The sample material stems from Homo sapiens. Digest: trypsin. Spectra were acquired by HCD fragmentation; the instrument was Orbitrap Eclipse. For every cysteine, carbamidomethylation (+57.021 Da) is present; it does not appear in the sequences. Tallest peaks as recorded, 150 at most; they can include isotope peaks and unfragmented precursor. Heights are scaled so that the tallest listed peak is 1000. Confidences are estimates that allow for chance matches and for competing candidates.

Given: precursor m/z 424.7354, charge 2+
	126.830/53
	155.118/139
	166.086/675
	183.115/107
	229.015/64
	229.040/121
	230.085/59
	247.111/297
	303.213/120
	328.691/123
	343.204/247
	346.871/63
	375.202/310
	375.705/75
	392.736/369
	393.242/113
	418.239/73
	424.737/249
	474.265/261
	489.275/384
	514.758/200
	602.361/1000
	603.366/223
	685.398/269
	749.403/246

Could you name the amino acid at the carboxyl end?
K, that is, lysine.

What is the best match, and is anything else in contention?
#1 VM[+15.9949]LADRK | high

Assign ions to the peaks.
303.213 is y2, 418.239 is y3, 489.275 is y4, 602.361 is y5, 749.403 is y6, 375.202 is y6++, 247.111 is b2, 685.398 is y6-CH4SO, 343.204 is y6-CH4SO++, 392.736 is p-CH4SO++, 424.737 is p++, 375.705 is y6++ isotope, 603.366 is y5 isotope